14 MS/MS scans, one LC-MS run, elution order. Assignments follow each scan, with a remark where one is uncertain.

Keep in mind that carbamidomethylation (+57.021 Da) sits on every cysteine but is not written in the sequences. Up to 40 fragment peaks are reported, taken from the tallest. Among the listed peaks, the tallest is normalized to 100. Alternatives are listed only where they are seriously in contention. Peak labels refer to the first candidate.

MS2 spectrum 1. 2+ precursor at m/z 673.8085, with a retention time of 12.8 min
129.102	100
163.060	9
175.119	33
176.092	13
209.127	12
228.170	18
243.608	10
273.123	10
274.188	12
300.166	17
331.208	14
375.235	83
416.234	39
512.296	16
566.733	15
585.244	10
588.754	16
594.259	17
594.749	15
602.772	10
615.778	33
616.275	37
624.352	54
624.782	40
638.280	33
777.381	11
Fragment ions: none
Top candidate: unassigned

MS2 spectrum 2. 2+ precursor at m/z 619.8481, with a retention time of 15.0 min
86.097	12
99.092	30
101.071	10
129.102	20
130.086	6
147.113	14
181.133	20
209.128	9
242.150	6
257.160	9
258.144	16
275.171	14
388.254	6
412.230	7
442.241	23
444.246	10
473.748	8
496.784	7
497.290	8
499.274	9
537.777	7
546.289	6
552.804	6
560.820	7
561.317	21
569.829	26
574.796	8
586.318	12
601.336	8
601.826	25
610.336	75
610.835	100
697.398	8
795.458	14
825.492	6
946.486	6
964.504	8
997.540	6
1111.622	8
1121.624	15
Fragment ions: none
Top candidate: unknown

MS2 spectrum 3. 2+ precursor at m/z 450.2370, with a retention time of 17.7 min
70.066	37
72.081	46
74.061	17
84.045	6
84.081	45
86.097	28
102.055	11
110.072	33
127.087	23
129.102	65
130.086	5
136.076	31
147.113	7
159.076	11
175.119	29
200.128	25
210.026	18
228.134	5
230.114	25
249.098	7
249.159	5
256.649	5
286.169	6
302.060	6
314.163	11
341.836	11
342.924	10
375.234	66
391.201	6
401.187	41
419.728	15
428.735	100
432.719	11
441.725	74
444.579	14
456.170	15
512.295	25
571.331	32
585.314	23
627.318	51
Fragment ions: none
Top candidate: unknown

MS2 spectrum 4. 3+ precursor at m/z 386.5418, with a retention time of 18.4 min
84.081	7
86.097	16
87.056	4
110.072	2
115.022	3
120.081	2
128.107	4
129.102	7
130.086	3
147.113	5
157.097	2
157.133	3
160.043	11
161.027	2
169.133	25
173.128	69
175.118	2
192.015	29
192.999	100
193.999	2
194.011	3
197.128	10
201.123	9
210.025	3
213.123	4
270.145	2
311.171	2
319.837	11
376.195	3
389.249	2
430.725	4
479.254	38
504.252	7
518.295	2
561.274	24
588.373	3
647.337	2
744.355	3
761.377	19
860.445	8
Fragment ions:
147.113 y1
389.249 y3
518.295 y4
647.337 y5
761.377 y6
860.445 y7
430.725 y7^2
479.254 y8^2
319.837 y8^3
201.123 b2
129.102 y1-H2O
130.086 y1-NH3
744.355 y6-NH3
173.128 a2
311.171 int PVN
84.081 immonium K-NH3
86.097 immonium L/I
87.056 immonium N
Top candidate: SIPVNEENKK [99%]
Error: -4.5 ppm
Protein: E3 ubiquitin-protein ligase SMURF2 (SMURF2, Q9HAU4)
Residues: 570-579
Order not fixed by the main ion series: S1-I2, N8-K9

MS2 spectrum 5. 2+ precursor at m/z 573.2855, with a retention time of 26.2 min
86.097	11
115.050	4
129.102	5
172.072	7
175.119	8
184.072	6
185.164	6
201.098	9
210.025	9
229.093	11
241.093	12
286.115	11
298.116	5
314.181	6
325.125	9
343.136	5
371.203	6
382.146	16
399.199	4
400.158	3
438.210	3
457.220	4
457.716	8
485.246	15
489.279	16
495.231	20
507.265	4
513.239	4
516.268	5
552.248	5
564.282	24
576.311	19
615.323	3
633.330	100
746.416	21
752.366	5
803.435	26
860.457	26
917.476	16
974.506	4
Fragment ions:
633.330 y5
746.416 y6
860.457 y7
974.506 y8
513.239 b4
129.102 y1-H2O
615.323 y5-H2O
564.282 parent-H2O^2
201.098 int NN-CO
229.093 int NN
86.097 immonium L/I
Top candidate: (+42.01)-ENNLKTCPK [40%]

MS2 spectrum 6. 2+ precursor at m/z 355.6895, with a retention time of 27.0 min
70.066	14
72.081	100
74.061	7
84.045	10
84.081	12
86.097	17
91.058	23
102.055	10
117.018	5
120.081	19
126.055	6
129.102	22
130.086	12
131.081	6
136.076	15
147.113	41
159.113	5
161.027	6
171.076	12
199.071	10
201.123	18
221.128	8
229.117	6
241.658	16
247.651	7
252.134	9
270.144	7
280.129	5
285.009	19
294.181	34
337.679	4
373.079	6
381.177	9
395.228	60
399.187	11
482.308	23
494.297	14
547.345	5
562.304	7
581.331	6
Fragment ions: none
Top candidate: none found

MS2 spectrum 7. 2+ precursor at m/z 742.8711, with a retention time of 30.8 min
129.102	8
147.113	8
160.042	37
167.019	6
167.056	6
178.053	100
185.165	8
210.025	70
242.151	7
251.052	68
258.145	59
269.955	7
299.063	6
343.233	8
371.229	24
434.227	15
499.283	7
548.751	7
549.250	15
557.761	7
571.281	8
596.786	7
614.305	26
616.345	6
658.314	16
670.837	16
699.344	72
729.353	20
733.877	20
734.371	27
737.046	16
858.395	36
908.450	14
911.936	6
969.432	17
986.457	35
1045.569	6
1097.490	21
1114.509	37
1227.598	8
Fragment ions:
147.113 y1
434.227 y4
571.281 y5
658.314 y6
729.353 y7
858.395 y8
986.457 y9
1114.509 y10
557.761 y10^2
1227.598 y11
614.305 y11^2
670.837 y12^2
699.344 y13^2
258.145 b3
371.229 b4
499.283 b5
129.102 y1-H2O
969.432 y9-NH3
1097.490 y10-NH3
548.751 y10-H2O^2
549.250 y10-NH3^2
596.786 b12-NH3^2
343.233 a4
733.877 parent-H2O^2
734.371 parent-NH3^2
242.151 int LQ
Top candidate: SGLLQQEASHTGEK [99%]
Error: +0.6 ppm
Order not fixed by the main ion series: T11-E13

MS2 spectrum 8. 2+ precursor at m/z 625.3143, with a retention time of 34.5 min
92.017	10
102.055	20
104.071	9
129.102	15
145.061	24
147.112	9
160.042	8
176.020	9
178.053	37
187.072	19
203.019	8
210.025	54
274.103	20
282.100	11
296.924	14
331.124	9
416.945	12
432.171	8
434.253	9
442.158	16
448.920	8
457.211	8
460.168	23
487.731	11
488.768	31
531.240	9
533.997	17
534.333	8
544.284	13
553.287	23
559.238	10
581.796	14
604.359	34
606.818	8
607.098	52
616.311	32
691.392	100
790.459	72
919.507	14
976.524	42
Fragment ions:
147.112 y1
434.253 y3
604.359 y5
691.392 y6
790.459 y7
919.507 y8
976.524 y9
488.768 y9^2
553.287 y10^2
581.796 y11^2
145.061 b2
274.103 b3
331.124 b4
460.168 b5
559.238 b6
129.102 y1-H2O
544.284 y10-H2O^2
442.158 b5-H2O
432.171 a5
531.240 a6
616.311 parent-H2O^2
187.072 int GE
102.055 immonium E
Top candidate: SGEGEVSGLMRK [99%]
Error: +0.6 ppm
Protein: Transcription intermediary factor 1-beta (TRIM28, Q13263)
Residues: 473-484
Order not fixed by the main ion series: G8-L9, M10-R11

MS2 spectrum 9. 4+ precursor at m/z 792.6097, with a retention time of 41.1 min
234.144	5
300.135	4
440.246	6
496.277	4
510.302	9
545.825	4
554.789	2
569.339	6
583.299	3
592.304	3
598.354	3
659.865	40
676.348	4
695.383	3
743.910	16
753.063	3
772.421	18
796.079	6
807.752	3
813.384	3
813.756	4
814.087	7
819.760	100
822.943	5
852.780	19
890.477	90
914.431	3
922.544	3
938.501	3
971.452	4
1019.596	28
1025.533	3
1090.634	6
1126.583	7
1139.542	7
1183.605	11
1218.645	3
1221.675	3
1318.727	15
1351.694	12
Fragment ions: none
Top candidate: not identified

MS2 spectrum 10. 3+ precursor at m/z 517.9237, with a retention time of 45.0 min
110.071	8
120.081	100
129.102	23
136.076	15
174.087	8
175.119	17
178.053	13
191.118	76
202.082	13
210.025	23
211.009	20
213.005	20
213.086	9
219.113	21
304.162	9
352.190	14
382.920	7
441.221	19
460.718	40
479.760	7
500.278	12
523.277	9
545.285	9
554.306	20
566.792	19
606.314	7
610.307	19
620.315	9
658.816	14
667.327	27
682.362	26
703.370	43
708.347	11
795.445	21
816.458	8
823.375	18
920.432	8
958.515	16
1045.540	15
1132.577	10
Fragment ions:
175.119 y1
304.162 y2
441.221 y3
554.306 y4
682.362 y5
795.445 y6
958.515 y7
479.760 y7^2
1045.540 y8
523.277 y8^2
1132.577 y9
566.792 y9^2
610.307 y10^2
667.327 y11^2
219.113 b2
658.816 y11-NH3^2
191.118 a2
174.087 int NS-CO
202.082 int NS
110.071 immonium H
120.081 immonium F
136.076 immonium Y
Top candidate: AFNSSSYLQLHER [99%]
Error: +1.0 ppm
Protein: Zinc finger protein 490 (ZNF490, Q9ULM2)
Residues: 398-410
Order not fixed by the main ion series: A1-F2

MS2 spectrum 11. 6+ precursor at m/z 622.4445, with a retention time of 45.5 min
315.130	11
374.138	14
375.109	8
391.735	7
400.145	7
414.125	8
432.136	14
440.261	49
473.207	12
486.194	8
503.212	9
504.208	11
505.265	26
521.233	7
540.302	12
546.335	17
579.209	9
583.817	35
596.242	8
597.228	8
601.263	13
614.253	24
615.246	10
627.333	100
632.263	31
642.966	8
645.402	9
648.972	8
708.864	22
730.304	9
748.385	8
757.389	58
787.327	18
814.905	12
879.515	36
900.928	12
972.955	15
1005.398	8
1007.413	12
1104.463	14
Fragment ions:
546.335 y5
645.402 y6
391.735 y7^2
879.515 y8
440.261 y8^2
540.302 y10^2
583.817 y11^2
627.333 y12^2
708.864 y13^2
757.389 y14^2
505.265 y14^3
814.905 y15^2
900.928 y17^2
972.955 y19^2
648.972 y19^3
504.208 b6
632.263 b7
1005.398 b10
1104.463 b11
748.385 y14-H2O^2
400.145 b5-NH3
486.194 b6-H2O
614.253 b7-H2O
315.130 int QEG
374.138 int PM(+15.99)E
473.207 int PM(+15.99)EV
601.263 int PM(+15.99)EVQ
730.304 int PM(+15.99)EVQE
Top candidate: QGSGSSQPM(+15.99)EVQEGYGFGSGDDPYSSAEPHVSGVKR [90%]
Error: -1.4 ppm
Protein: Transcription intermediary factor 1-beta (TRIM28, Q13263)
Residues: 435-470
Order not fixed by the main ion series: Q1-S6, P8-E10, Q12-F17, G18-S19, G20-D21, A27-E28, S32-R36

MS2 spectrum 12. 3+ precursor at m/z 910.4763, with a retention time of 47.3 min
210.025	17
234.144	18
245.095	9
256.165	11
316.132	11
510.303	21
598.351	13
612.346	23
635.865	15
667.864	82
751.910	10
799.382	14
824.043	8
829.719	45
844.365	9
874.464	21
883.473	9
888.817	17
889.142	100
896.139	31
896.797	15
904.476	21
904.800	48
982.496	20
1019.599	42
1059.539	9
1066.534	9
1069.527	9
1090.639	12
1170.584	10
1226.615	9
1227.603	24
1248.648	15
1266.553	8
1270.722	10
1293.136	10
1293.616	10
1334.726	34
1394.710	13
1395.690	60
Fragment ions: none
Top candidate: none found

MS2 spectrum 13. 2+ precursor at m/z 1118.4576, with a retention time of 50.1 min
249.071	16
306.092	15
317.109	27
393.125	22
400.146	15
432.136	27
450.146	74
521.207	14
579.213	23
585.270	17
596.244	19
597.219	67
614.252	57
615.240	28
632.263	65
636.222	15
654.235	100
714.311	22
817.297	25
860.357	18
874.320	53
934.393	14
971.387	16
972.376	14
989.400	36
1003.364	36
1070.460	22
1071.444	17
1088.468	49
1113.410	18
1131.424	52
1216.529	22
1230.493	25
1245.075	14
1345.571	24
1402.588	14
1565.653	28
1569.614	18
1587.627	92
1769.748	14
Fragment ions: none
Top candidate: unassigned

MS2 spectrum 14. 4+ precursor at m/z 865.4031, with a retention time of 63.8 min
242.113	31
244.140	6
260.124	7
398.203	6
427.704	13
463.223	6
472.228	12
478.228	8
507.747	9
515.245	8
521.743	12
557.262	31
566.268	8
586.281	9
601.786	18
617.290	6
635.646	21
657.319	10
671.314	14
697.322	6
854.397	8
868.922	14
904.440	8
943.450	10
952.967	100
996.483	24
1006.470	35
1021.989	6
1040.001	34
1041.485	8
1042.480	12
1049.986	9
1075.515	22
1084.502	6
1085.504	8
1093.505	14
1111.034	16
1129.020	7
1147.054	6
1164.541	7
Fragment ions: none
Top candidate: unassigned

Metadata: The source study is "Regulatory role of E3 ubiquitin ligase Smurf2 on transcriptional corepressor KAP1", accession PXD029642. Derived from Homo sapiens. The study asks how the E3 ubiquitin ligase SMURF2 binds, ubiquitinates and regulates the transcriptional corepressor KAP1. FLAG-KAP1 was co-expressed in HEK293T cells with wild-type SMURF2, catalytically inactive SMURF2 (CG) or an empty MYC vector. FLAG-KAP1 complexes were immunoprecipitated and analysed by mass spectrometry to define the KAP1 interactome and its ubiquitination. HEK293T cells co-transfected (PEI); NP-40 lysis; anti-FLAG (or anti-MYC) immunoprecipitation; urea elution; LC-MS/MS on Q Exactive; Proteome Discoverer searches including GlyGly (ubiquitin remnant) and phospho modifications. Sample details: strain: HEK293T; material: cells; genotype: FLAG-KAP1 overexpression. Cleaved with trypsin. These are HCD spectra acquired on Q Exactive.